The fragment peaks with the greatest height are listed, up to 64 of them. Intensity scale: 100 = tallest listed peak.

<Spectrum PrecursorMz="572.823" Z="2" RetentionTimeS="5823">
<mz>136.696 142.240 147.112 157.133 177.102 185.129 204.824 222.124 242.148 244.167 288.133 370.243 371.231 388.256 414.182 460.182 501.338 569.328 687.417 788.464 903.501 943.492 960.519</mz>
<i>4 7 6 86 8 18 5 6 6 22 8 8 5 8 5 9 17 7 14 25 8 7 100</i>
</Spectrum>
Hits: {"ALGDTWLQIK": "99%"}
PTMs: none; Calculated mass: 1143.6288 Da; Share of listed intensity explained: 83%; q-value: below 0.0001; Protein's organism: Homo sapiens; Observed mass: 1143.631 Da; Order not shown by the fragments: A1-L2, Q8-I9
Fragment annotation:
ion	m/z
y(1)+	147.11
a(2)+	157.13
b(2)+	185.13
b(3)+	242.15
int. TW	288.13
y(3)-H2O+	370.24
y(3)-NH3+	371.23
y(3)+	388.26
int. GDTW	460.18
y(4)+	501.34
y(5)+	687.42
y(6)+	788.46
y(7)+	903.50
y(8)-NH3+	943.49
y(8)+	960.52

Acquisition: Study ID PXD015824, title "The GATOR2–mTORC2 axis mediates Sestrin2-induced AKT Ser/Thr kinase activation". This one is from Homo sapiens. HepG2 lysates (CHAPS buffer) Flag-bead pull-down, on-bead reduction, alkylation, trypsin digestion, C18 desalting; nano-LC on 50 cm PepMap C18, 180 min gradient; Orbitrap Fusion, data-dependent CID MS/MS, top speed. The sample: strain: HepG2; material: cell lysate; extract: anti-Flag pull-down; time: 24 h after adenovirus. Protein digestion was performed with trypsin. Instrument: Orbitrap Fusion (fragmentation by HCD).